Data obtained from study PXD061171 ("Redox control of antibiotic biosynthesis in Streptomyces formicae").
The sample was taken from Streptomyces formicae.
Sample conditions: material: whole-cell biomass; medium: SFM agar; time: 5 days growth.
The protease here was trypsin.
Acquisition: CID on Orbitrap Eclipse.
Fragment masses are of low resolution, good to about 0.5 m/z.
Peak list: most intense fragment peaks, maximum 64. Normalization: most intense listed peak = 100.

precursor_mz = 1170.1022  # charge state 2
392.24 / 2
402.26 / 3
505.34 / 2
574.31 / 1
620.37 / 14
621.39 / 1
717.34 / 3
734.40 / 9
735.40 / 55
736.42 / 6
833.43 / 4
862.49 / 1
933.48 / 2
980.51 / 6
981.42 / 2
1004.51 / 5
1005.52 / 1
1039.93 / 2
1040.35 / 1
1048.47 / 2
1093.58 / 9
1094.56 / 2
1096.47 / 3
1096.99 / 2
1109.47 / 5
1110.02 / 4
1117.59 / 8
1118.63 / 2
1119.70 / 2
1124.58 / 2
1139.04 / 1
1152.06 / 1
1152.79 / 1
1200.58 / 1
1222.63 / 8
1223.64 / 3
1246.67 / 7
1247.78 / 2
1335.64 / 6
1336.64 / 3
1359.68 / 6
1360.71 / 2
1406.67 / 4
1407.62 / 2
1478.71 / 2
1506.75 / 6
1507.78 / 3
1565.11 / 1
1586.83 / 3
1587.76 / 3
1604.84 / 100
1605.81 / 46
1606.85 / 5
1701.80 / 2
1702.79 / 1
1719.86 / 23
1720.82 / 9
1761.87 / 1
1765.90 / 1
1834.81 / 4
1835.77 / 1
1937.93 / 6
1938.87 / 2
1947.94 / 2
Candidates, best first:
- (tmtpro)-SLDDPTALELFVC(cam)GDNLR	very strong
Modifications: a TMTpro tag on the N-terminus and carbamidomethylation on C13 | Formula: C95[13C]7H164N24[15N]2O34S | Monoisotopic mass: 2338.1800 Da | Precursor mass error: +4.2 ppm | Explained intensity: 79% | Protein's organism: Streptomyces formicae | Measured neutral mass: 2338.190 Da | Stretches of unproven order: P5-T6, G14-D15, N16-R18
Matched peaks: b1 (392.24), y3 (402.26), b2 (505.34), y5 (574.31), b3 (620.37), b3 13C (621.39), y6 (734.40), b4 (735.40), b4 13C (736.42), y7 (833.43), b6 (933.48), y8 (980.51), y8 13C (981.42), b7 (1004.51), b7 13C (1005.52), y9 (1093.58), y9 13C (1094.56), b8 (1117.59), b8 13C (1118.63), y10 (1222.63), y10 13C (1223.64), b9 (1246.67), b9 13C (1247.78), y11 (1335.64), y11 13C (1336.64), b10 (1359.68), b10 13C (1360.71), y12 (1406.67), y12 13C (1407.62), b11 (1506.75), y14-H2O (1586.83), y14 (1604.84), y15-H2O (1701.80), y15 (1719.86), y15 13C (1720.82), b13 (1765.90), y16 (1834.81), y16 13C (1835.77), b15 (1937.93), b15 13C (1938.87), y17 (1947.94)